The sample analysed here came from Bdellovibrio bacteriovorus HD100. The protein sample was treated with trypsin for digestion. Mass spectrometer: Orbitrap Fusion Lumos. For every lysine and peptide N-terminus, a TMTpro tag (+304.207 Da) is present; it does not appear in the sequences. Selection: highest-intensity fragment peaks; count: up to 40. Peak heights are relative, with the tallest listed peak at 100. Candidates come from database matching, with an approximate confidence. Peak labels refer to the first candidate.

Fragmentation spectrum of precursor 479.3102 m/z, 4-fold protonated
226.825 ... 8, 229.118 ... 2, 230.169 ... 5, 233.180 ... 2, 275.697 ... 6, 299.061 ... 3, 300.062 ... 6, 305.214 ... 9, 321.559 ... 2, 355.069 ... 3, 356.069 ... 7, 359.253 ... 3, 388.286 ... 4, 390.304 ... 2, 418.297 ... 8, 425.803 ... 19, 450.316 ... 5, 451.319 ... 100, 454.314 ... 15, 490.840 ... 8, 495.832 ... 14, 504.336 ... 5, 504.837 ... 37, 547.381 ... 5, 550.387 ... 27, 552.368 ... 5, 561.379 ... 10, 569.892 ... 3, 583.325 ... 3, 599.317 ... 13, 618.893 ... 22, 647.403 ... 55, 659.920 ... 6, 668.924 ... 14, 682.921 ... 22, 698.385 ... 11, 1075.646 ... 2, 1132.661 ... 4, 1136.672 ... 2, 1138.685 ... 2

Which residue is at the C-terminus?
Lysine, written K.

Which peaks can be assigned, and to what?
  229.12 internal-LD
  275.70 y2^2
  305.21 tag ion
  390.30 a1
  418.30 b1
  425.80 b2^2
  451.32 y1
  454.31 b3^2
  495.83 b4-H2O^2
  504.84 b4^2
  550.39 y2
  552.37 b5-H2O^2
  561.38 b5^2
  618.89 b6^2
  647.40 b7^2
  682.92 b8^2

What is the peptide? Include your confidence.
IKGTLDGAVK
Assignment confidence: high
Other contenders: none

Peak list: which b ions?
b1, b2, b3, b4, b5, b6, b7 and b8.

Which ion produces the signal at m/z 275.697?
Identity of m/z 275.697: y2^2 - the last 2 residues (VK), charge 2+.